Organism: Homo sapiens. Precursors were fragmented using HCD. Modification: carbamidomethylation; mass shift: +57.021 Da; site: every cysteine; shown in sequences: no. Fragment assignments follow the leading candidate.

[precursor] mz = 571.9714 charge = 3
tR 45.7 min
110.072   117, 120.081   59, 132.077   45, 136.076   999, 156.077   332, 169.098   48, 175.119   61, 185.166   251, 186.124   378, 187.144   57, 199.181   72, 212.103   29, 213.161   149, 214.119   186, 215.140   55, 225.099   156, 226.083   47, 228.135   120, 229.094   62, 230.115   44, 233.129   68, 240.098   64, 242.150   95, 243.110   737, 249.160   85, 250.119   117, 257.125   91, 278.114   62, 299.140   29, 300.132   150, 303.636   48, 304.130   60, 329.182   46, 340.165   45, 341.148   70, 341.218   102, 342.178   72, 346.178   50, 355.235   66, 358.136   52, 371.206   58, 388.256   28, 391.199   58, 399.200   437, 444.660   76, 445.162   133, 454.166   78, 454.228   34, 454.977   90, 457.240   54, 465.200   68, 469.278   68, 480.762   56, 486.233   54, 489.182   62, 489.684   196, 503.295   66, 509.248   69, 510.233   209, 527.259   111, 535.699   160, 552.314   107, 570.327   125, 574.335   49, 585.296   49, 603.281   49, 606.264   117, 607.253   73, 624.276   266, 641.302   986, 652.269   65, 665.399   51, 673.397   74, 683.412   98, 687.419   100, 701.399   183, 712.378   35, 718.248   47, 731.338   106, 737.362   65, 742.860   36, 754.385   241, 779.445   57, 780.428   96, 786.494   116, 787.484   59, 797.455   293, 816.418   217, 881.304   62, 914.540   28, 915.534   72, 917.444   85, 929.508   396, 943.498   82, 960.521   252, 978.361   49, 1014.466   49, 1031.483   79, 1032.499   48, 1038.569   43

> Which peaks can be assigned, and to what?
immonium H 110.072 | immonium Y 136.076 | y1 156.077 | a2 185.166 | internal TL-CO 187.144 | internal QT-H2O 212.103 | b2 213.161 | internal TL 215.140 | y2-H2O 225.099 | internal LN 228.135 | internal QT 230.115 | internal LQ 242.150 | y2 243.110 | internal NY-CO 250.119 | internal QQ 257.125 | internal NY 278.114 | internal NQG 300.132 | internal TLN 329.182 | b3 341.218 | y3 342.178 | internal LNY 391.199 | y4 399.200 | internal QTLN 457.240 | b4 469.278 | y5-H2O 509.248 | y5-NH3 510.233 | y5 527.259 | b5-H2O 552.314 | b5 570.327 | y6-NH3 624.276 | y6 641.302 | b6-H2O 665.399 | b6 683.412 | y7-NH3 737.362 | y13-NH3++ 742.860 | y7 754.385 | b7-H2O 779.445 | b7-NH3 780.428 | b7 797.455 | y8 917.444 | b8-NH3 943.498 | b8 960.521 | y9-NH3 1014.466

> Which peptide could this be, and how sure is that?
#1 VLQQTLNYINQGVSH (confident)

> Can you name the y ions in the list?
y1, y2, y3, y4, y5, y6, y7 and y8.

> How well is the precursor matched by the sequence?
m/z calculated: 571.9688. Resulting error: +4.5 ppm.